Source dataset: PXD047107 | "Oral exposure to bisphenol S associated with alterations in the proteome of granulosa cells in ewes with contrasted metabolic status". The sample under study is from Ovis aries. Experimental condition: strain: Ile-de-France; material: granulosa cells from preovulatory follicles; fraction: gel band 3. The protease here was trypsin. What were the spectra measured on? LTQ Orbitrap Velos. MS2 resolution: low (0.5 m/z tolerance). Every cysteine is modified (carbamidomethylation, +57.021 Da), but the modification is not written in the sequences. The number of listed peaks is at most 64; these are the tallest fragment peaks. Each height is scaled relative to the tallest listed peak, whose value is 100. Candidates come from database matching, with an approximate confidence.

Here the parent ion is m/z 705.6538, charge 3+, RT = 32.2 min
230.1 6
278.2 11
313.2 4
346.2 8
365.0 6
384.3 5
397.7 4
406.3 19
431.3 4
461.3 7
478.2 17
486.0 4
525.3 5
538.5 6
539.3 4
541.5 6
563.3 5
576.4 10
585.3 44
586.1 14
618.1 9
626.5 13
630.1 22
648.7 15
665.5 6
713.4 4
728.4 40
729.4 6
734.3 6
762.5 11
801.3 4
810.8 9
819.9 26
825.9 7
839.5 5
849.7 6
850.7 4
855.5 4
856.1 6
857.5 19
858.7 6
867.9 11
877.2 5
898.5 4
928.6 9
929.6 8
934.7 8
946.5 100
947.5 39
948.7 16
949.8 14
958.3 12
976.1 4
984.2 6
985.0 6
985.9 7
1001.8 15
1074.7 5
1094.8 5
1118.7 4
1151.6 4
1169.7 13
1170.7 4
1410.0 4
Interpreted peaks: y4 at 406.3 | y6 at 648.7 | y7 at 762.5 | y8 at 849.7 | y9 at 946.5 | y10 at 1074.7 | y12^2+ at 630.1 | y17^2+ at 958.3 | y18^2+ at 1001.8 | b4 at 478.2 | b6 at 728.4 | b7 at 857.5 | b10 at 1169.7 | b10^2+ at 585.3 | b13^2+ at 734.3 | b15^2+ at 855.5 | b17^2+ at 934.7 | y9-H2O at 928.6 | b3-H2O at 346.2 | b4-NH3 at 461.3 | b7-H2O at 839.5 | b10-H2O at 1151.6 | b10-H2O^2+ at 576.4 | b18-H2O^2+ at 976.1 | y15-H2O^2+ or y15-NH3^2+ at 810.8 | b6 iso1 at 729.4 | y8 iso1 at 850.7 | y9 iso1 at 947.5 | b10 iso1 at 1170.7
Sequences that fit: {"ISYNPDEPSKPSNIESATK, carrying a calcium ion in place of two protons (+37.947 Da) at an undetermined site": "90%"}
Measured neutral mass: 2113.940 Da